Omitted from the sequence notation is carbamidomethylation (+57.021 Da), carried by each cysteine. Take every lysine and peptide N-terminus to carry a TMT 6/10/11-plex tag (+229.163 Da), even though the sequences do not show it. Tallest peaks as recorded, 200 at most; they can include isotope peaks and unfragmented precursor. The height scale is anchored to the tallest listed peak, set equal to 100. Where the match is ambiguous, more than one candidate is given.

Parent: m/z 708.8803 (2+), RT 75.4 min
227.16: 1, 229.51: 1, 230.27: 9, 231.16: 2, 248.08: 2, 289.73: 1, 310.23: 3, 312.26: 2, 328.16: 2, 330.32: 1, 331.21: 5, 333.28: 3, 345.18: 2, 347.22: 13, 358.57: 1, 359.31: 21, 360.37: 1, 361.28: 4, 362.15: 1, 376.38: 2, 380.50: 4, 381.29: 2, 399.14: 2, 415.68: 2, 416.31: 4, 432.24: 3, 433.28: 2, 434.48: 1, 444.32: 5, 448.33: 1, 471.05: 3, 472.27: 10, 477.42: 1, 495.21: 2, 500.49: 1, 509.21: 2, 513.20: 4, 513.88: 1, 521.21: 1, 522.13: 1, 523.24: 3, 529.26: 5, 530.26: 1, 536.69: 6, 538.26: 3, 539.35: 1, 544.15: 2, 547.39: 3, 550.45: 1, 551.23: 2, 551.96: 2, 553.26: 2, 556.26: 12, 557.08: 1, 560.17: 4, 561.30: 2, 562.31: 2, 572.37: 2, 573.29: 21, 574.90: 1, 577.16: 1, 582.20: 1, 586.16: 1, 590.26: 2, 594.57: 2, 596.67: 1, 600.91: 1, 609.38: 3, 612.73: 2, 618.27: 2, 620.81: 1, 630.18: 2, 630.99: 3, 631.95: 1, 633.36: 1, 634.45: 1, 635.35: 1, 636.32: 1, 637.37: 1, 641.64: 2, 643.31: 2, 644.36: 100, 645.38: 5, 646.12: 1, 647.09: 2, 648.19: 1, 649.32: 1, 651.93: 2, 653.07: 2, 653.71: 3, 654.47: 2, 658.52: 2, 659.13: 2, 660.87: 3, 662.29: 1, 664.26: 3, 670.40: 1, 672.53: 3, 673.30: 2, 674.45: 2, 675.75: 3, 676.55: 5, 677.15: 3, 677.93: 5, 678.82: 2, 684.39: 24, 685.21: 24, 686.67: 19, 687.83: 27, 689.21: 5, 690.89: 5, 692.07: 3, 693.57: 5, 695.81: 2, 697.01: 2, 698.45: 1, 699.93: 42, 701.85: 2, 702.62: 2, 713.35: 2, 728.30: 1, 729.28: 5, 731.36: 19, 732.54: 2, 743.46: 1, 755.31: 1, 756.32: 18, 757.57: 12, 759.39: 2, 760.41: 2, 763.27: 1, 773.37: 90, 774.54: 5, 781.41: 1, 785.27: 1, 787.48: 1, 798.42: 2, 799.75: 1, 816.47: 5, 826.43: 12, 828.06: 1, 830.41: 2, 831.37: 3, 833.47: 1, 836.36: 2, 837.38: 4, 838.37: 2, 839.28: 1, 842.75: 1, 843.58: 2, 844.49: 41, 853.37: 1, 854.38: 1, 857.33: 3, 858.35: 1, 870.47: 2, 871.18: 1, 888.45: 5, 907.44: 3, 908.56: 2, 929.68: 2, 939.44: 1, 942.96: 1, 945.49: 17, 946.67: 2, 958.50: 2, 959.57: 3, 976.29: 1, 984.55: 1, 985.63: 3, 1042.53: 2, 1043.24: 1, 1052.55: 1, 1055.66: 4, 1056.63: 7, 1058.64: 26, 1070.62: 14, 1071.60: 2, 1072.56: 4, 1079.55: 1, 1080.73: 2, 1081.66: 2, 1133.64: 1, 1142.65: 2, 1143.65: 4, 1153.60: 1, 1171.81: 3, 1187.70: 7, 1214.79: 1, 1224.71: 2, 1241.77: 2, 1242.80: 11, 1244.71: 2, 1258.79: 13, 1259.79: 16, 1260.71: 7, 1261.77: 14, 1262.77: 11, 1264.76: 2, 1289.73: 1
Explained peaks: a1 331.21 | y3 347.22 | b1 359.31 | b1+i 360.37 | a2 444.32 | b2 472.27 | b3 529.26 | b3+i 530.26 | y5-NH3 556.26 | y5-NH3+i 557.08 | y5 573.29 | b4 644.36 | b4+i 645.38 | parent-H2O^2 699.93 | b5-H2O 713.35 | b5 731.36 | b5+i 732.54 | y7-NH3 756.32 | y7 773.37 | y7+i 774.54 | a6 816.47 | b6-H2O 826.43 | b6 844.49 | y8-H2O 870.47 | y8 888.45 | y9 945.49 | y9+i 946.67 | y10 1058.64 | b8 1070.62 | b8+i 1071.60 | a9 1143.65 | b10-H2O 1224.71 | b10 1242.80
Rank 1: ELGDSIPETAR
Certainty: high
Alternatives: none
PTMs: only the fixed ones
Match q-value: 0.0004
Protein match: ubiquitinyl hydrolase 1 (PAPYR_7057, A0ABQ8UDX2)
Protein positions: 11-21
Organism: Paratrimastix pyriformis
Observed mass: 1415.746 Da
Order not fixed by the main ion series: P7-E8, T9-A10

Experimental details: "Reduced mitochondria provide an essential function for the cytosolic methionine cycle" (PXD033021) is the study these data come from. organism=Paratrimastix pyriformis. The sample: material: cells; tmt channels: differential centrifugation subcellular fractions (LOPIT). For digestion, trypsin was used. Tandem mass spectra were obtained on Orbitrap Fusion by means of CID fragmentation. Expect fragment mass errors of up to 0.5 m/z.